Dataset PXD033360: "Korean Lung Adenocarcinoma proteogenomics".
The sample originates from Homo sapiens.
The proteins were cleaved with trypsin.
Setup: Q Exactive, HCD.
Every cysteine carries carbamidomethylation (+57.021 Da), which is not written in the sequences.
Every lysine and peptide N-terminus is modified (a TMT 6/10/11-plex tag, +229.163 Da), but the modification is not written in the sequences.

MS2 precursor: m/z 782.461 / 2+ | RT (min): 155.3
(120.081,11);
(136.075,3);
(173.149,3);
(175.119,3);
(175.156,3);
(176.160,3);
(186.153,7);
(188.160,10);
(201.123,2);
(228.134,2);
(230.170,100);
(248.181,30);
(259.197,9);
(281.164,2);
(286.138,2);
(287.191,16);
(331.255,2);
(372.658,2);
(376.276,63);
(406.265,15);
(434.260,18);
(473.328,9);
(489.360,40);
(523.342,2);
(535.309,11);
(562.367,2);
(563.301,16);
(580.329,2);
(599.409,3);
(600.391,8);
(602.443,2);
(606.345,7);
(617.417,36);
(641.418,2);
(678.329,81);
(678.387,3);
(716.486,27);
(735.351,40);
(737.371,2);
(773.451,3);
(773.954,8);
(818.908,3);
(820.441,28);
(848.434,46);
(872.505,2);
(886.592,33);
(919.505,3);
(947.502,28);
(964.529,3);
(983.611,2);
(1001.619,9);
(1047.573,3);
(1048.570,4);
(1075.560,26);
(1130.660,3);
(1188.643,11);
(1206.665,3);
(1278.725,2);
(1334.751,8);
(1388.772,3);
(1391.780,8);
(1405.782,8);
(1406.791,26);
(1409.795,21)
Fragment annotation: imm F at 120.081 | internal VQ at 228.134 | tag ion at 230.170 | a1 at 259.197 | internal DGI at 286.138 | b1 at 287.191 | y1 at 376.276 | a2 at 406.265 | b2 at 434.260 | y2 at 489.360 | a3 at 535.309 | b3 at 563.301 | y3-18 at 599.409 | y3-17 at 600.391 | y3 at 617.417 | b4 at 678.329 | y4 at 716.486 | b5 at 735.351 | precursor-18^2+ at 773.451 | precursor-17^2+ at 773.954 | a6 at 820.441 | b6 at 848.434 | y6 at 886.592 | a7 at 919.505 | b7 at 947.502 | y7-18 at 983.611 | y7 at 1001.619 | a8 at 1047.573 | a8 iso1 at 1048.570 | b8 at 1075.560 | y8 at 1130.660 | b9 at 1188.643
Proposed peptide: GFEDGIVQLK (prob. 99%)
Bonds covered: 9 of 9 | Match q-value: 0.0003 | Protein match: NFU1 iron-sulfur cluster scaffold homolog, mitochondrial (NFU1, Q9UMS0) | Residues: 196-205 | Organism: Homo sapiens | Precursor neutral mass: 1562.907 Da | Order not shown by the fragments: none